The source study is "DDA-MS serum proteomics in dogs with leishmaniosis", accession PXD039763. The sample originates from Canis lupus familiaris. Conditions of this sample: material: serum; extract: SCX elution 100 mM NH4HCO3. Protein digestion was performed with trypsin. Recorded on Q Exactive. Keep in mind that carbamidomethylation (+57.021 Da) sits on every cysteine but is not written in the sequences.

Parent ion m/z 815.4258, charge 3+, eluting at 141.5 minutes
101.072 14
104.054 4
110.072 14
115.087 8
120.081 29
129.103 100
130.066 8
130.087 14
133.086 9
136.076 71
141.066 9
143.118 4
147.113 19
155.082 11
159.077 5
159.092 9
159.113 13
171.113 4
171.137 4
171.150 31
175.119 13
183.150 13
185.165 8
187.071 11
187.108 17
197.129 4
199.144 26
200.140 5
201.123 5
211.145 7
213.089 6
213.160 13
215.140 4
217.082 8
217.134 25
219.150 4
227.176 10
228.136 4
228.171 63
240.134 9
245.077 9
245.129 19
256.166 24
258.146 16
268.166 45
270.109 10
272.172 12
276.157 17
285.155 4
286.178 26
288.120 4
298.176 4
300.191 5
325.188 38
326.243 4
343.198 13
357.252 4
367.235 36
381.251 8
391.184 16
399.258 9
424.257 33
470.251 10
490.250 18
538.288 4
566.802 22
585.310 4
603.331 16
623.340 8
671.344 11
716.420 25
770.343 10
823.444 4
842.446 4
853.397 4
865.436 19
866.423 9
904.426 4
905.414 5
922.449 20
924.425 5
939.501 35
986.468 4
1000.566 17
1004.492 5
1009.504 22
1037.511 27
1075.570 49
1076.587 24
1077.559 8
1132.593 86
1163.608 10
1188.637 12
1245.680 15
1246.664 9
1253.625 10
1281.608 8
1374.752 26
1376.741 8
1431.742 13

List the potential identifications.
ADTYYRPGLPFYGQVLLVDEK - 99%

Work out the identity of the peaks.
immonium Q = 101.072, immonium F = 120.081, y1-H2O = 129.103, y2-NH3 2+ = 130.066, y1-NH3 = 130.087, immonium Y = 136.076, y1 = 147.113, a2 = 159.077, b2 = 187.071, y2-H2O = 258.146, int(PGL) = 268.166, b3-H2O = 270.109, y2 = 276.157, int(GQV) = 285.155, b3 = 288.120, int(VLL) = 326.243, y3 = 391.184, y4 = 490.250, y5 = 603.331, y6 = 716.420, b6 = 770.343, b8 = 924.425, y9 = 1000.566, a9 = 1009.504, b9 = 1037.511, y10 = 1163.608, a11 = 1253.625, b11 = 1281.608

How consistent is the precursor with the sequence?
By calculation the m/z is 815.4214, which means an error of +5.4 ppm.